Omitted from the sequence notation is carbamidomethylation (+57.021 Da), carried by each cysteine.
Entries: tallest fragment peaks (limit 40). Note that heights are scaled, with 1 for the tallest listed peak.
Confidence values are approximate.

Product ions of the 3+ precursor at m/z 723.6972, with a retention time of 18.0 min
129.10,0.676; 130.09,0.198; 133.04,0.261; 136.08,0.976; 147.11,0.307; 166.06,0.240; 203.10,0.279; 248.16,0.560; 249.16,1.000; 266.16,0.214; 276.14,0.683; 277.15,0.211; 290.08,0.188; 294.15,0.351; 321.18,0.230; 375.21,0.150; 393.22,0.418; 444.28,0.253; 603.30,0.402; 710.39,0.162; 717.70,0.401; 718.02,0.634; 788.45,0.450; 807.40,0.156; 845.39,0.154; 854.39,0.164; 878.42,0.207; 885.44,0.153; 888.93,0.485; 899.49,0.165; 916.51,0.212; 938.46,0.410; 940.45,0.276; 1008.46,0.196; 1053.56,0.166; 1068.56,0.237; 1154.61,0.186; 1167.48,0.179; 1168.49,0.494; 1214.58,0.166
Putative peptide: (fo)-HKVYACEVTHQGLSSPVTK
Reliability: 85%
Runners-up: none
Precursor mass error: +0.6 ppm; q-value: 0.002; Precursor neutral mass: 2168.070 Da; Order taken from the database: A5-V8, G12-S14, P16-V17
Ion assignments: 129.10 -> y1-H2O+, 130.09 -> y1-NH3+, 133.04 -> imm. C(cam), 136.08 -> imm. Y, 147.11 -> y1+, 166.06 -> b1+, 248.16 -> y2+, 266.16 -> y5++, 276.14 -> b2-H2O+, 290.08 -> CE internal, 294.15 -> b2+, 375.21 -> b3-H2O+, 393.22 -> b3+, 444.28 -> y4+, 717.70 -> parent-H2O+++, 718.02 -> parent-NH3+++, 788.45 -> y8+, 807.40 -> y15++, 854.39 -> b15-H2O++, 888.93 -> y16++, 899.49 -> y9-NH3+, 916.51 -> y9+, 938.46 -> y17++, 1053.56 -> y10+, 1154.61 -> y11+

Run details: In terms of species, the sample is from Homo sapiens. Sample details: material: serum; clinical group: HLA-conferred type 1 diabetes risk; time: time of delivery. Proteolysis: trypsin. The measurements used Q Exactive HF as the mass spectrometer and HCD for fragmentation.